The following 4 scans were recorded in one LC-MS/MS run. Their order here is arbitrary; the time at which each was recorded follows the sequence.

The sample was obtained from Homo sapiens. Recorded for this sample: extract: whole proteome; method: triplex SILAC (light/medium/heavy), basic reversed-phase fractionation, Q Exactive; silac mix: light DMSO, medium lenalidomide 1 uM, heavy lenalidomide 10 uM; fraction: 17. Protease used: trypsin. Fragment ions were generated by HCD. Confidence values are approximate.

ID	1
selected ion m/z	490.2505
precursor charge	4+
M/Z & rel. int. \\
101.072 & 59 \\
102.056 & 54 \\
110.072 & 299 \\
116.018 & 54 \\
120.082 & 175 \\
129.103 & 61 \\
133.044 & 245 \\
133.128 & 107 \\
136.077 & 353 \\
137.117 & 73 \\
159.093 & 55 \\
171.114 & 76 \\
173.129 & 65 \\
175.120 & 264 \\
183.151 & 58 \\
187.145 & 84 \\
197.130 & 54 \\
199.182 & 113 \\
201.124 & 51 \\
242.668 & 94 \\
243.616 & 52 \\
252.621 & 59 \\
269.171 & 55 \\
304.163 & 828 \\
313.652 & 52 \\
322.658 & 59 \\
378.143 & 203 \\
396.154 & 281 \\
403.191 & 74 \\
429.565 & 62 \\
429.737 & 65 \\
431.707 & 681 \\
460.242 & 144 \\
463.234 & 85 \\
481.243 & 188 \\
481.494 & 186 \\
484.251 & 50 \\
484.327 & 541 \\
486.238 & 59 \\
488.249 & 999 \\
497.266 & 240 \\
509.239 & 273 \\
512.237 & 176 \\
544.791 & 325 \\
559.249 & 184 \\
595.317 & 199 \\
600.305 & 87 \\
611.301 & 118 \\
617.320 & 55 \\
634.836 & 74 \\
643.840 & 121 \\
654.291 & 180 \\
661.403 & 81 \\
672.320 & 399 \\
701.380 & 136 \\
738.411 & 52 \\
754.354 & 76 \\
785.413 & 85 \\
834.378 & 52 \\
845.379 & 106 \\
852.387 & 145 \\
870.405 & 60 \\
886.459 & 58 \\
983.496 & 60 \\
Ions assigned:
| m/z | ion |
|---|---|
| 175.120 | y_1+ +R |
| 304.163 | y_2+ +E |
| 431.707 | y_7++ |
| 488.249 | y_8++ +I |
| 544.791 | y_9++ +I |
| 595.317 | y_10++ +T |
| 643.840 | y_11++ +P |
| 429.565 | y_11+++ |
| 396.154 | b_3+ +EEH |
| 509.239 | b_4+ +I |
| 870.405 | b_7+ +YPT |
| 983.496 | b_8+ +I |
| 845.379 | y_7-NH3+ |
| 634.836 | y_11-H2O++ |
| 378.143 | b_3-H2O+ |
| 654.291 | b_5-H2O+ |
| 852.387 | b_7-H2O+ |
| 102.056 | a_1+ |
| 481.243 | a_4+ |
| 171.114 | int. IG |
| 110.072 | immonium H |
| 136.077 | immonium Y |
Best match: EEHIYPTIIGTERDER (99%)
Eluted at 45.0 min

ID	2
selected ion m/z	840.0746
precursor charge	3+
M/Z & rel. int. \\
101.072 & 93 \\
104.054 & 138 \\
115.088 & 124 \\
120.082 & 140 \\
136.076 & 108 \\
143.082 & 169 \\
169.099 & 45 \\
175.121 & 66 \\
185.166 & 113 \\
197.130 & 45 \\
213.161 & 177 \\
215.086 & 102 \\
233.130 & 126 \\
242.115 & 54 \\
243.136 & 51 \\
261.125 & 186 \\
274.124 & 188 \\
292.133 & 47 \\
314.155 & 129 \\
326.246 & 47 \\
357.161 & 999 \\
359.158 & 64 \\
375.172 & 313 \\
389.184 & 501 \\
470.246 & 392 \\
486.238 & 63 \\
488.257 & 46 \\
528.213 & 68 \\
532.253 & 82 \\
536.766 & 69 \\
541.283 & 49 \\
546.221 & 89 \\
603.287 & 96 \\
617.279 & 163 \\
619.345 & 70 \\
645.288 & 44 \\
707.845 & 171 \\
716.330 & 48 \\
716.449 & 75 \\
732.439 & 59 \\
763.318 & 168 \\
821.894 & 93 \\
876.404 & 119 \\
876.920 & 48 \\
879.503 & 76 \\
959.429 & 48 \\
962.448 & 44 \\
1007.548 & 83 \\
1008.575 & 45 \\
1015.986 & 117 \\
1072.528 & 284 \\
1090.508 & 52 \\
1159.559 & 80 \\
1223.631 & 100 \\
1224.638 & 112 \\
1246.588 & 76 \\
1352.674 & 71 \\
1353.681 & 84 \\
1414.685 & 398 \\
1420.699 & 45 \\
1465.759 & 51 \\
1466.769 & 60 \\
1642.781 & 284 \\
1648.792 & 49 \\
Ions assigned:
| m/z | ion |
|---|---|
| 175.121 | y_1+ +R |
| 532.253 | y_5+ |
| 603.287 | y_6+ +A |
| 763.318 | y_7+ +C[+57.0215] |
| 876.404 | y_8+ +I |
| 1072.528 | y_10+ +PV |
| 536.766 | y_10++ |
| 1159.559 | y_11+ +S |
| 1246.588 | y_12+ +S |
| 1414.685 | y_14+ +PA |
| 707.845 | y_14++ |
| 821.894 | y_16++ +PM |
| 1015.986 | y_19++ +PYQ |
| 143.082 | b_1+ +[+43.0058]-V |
| 274.124 | b_2+ +M |
| 375.172 | b_3+ +T |
| 488.257 | b_4+ +I |
| 876.920 | y_17-H2O++ |
| 357.161 | b_3-H2O+ |
| 470.246 | b_4-H2O+ |
| 115.088 | a_1+ |
| 169.099 | int. PA |
| 185.166 | int. VI-CO |
| 197.130 | int. PV |
| 213.161 | int. VI |
| 233.130 | int. PY-CO |
| 261.125 | int. PY |
| 292.133 | int. YQ |
| 389.184 | int. PYQ |
| 486.238 | int. PYQP |
| 541.283 | int. PVIC[+57.0215]A |
| 617.279 | int. PYQPM |
| 101.072 | immonium Q |
| 104.054 | immonium M |
| 136.076 | immonium Y |
Best match: [+43.0058]-VMTIPYQPMPASSPVIC[+57.0215]AGGQDR (99%)
Eluted at 88.2 min

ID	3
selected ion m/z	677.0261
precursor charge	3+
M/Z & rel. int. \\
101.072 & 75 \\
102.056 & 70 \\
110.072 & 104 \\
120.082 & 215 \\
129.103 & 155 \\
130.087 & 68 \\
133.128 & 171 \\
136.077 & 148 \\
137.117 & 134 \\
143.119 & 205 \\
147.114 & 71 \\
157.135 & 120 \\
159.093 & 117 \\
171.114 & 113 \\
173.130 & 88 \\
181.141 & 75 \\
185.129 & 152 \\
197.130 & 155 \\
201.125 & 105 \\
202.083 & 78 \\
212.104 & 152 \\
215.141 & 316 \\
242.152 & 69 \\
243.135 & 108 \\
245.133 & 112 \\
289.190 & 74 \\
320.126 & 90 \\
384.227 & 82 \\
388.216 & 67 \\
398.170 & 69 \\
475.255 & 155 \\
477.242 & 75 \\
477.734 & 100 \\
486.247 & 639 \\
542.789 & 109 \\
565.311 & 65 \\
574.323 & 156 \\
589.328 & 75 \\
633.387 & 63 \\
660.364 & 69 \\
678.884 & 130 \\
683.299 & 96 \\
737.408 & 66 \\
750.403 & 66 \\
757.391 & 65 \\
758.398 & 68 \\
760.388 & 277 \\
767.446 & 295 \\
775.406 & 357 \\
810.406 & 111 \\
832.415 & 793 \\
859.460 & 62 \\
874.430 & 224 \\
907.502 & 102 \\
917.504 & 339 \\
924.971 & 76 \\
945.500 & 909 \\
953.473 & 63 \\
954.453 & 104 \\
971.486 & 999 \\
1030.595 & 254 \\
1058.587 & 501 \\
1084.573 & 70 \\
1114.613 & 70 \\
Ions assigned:
| m/z | ion |
|---|---|
| 147.114 | y_1+ +K |
| 289.190 | y_3+ +AA |
| 475.255 | y_5+ +AD |
| 574.323 | y_6+ +V |
| 760.388 | y_8+ +GE |
| 874.430 | y_9+ +N |
| 971.486 | y_10+ +P |
| 486.247 | y_10++ |
| 1084.573 | y_11+ +L |
| 542.789 | y_11++ |
| 589.328 | b_4+ |
| 660.364 | b_5+ +A |
| 832.415 | b_7+ +DG |
| 945.500 | b_8+ +I |
| 1058.587 | b_9+ +L |
| 129.103 | y_1-H2O+ |
| 130.087 | y_1-NH3+ |
| 201.125 | y_2-NH3+ |
| 953.473 | y_10-H2O+ |
| 954.453 | y_10-NH3+ |
| 477.242 | y_10-H2O++ |
| 477.734 | y_10-NH3++ |
| 917.504 | a_8+ |
| 1030.595 | a_9+ |
| 143.119 | int. GI-CO |
| 171.114 | int. GI |
| 212.104 | int. PN |
| 398.170 | int. PNGE |
| 102.056 | immonium E |
| 120.082 | immonium F |
| 159.093 | immonium W |
Best match: RVWFADGILPNGEVADAAK (99%)
Eluted at 71.9 min

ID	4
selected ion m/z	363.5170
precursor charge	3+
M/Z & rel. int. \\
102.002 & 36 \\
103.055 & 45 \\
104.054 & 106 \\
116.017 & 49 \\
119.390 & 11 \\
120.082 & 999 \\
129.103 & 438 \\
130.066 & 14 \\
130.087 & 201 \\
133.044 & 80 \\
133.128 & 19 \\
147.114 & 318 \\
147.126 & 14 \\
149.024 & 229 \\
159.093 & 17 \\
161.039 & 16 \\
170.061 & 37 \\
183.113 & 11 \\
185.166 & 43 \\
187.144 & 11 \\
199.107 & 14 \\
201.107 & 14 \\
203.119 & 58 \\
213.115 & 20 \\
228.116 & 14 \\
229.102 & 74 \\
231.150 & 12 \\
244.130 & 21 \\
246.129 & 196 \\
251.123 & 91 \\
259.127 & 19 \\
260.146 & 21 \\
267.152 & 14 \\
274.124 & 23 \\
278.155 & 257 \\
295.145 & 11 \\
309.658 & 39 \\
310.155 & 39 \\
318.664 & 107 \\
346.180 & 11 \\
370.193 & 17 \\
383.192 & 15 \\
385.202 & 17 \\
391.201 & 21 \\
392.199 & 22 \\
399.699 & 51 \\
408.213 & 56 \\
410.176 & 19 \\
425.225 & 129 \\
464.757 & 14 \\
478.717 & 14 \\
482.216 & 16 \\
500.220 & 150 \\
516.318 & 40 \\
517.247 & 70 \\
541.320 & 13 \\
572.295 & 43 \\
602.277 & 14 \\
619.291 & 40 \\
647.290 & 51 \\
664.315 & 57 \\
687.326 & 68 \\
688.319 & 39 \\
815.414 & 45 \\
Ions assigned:
| m/z | ion |
|---|---|
| 147.114 | y_1+ +K |
| 278.155 | y_2+ +M |
| 425.225 | y_3+ +F |
| 213.115 | y_3++ |
| 572.295 | y_4+ +F |
| 687.326 | y_5+ +D |
| 815.414 | y_6+ +K |
| 408.213 | y_6++ |
| 464.757 | y_7++ +I |
| 274.124 | b_2+ +C[+57.0215]I |
| 517.247 | b_4+ +KD |
| 259.127 | b_4++ |
| 664.315 | b_5+ +F |
| 129.103 | y_1-H2O+ |
| 130.087 | y_1-NH3+ |
| 260.146 | y_2-H2O+ |
| 399.699 | y_6-NH3++ |
| 500.220 | b_4-NH3+ |
| 647.290 | b_5-NH3+ |
| 133.044 | a_1+ |
| 246.129 | a_2+ |
| 244.130 | int. KD |
| 267.152 | int. FF-CO |
| 295.145 | int. FF |
| 391.201 | int. KDF |
| 410.176 | int. DFF |
| 104.054 | immonium M |
| 120.082 | immonium F |
Best match: C[+57.0215]IKDFFMK (99%)
Eluted at 51.7 min